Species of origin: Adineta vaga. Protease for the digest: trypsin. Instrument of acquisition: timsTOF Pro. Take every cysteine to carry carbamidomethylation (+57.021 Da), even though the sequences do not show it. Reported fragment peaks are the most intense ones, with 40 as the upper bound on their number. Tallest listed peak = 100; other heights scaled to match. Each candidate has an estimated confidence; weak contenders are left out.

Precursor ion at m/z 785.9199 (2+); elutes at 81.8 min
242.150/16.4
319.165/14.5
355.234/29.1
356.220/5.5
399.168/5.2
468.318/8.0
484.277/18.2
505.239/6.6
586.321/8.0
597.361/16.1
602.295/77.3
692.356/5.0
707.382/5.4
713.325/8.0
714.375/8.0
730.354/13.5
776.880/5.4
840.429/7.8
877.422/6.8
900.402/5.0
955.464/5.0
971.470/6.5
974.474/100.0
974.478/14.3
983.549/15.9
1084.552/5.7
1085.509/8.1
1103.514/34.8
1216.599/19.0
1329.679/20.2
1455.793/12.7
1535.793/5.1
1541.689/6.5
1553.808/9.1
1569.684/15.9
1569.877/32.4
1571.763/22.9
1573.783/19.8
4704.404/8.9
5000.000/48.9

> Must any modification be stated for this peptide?
No reportable modification.

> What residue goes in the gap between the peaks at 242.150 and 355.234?
The peaks are 113.084 apart, matching leucine or isoleucine (L/I) with residue mass 113.084.

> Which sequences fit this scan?
LQLLEPFQPWDGK, very strong, 99%

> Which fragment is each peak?
242.150 [b2]; 319.165 [y3]; 355.234 [b3]; 356.220 [int(LLE)]; 399.168 [int(PWD)]; 468.318 [b4]; 484.277 [int(QLLE)]; 505.239 [y4]; 597.361 [b5]; 602.295 [y5]; 713.325 [y6-NH3]; 730.354 [y6]; 877.422 [y7]; 974.474 [y8]; 1085.509 [y9-H2O]; 1103.514 [y9]; 1216.599 [y10]; 1329.679 [y11]